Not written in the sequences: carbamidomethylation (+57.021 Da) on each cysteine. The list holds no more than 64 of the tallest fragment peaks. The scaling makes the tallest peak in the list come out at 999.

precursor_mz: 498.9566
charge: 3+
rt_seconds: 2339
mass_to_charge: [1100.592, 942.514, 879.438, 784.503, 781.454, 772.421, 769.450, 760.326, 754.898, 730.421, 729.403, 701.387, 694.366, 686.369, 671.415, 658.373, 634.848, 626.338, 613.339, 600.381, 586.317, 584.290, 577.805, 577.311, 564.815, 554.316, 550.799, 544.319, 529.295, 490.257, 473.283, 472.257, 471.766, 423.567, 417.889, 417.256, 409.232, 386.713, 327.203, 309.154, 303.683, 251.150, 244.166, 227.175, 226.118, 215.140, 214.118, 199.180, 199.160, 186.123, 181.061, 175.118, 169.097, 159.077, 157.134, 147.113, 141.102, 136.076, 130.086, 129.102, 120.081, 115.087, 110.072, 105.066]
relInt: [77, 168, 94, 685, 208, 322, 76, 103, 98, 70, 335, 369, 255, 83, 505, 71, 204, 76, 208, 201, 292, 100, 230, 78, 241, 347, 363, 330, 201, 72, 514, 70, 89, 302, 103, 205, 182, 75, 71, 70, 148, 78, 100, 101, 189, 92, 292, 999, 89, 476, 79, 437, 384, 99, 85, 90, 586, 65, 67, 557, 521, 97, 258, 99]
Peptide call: LIPAGTGLAFHK[+43.0058]AR
Estimated probability: 90%
Mods: carbamylation on K12 | Share of listed intensity explained: 40% | Bond coverage: 9 of 13 | Order not fixed by the main ion series: G5-T6, G7-L8, K12-A13
Ion assignments: y1+ 175.118, y3+ 417.256, y4+ 554.316, y5+ 701.387, y6+ 772.421, y6++ 386.713, y8+ 942.514, y8++ 471.766, y10+ 1100.592, y10++ 550.799, y11++ 586.317, y12++ 634.848, y12+++ 423.567, b2+ 227.175, y11-H2O++ 577.311, y11-NH3++ 577.805, y12-NH3++ 626.338, a2+ 199.180, int. PAG 226.118, Imm-H 110.072, Imm-F 120.081

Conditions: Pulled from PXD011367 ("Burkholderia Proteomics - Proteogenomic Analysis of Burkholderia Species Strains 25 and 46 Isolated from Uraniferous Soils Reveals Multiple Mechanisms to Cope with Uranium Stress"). Origin (species): Burkholderia sp. H5.7(2011). Sample conditions: strain: SRS-46; genome: SAMN08567954; material: cells; treatment: untreated (no uranium); dose: 0 µM uranium; time: 1 day; medium: 4 M medium with 0.04% yeast extract. Protease used: trypsin. Which instrument? Q Exactive.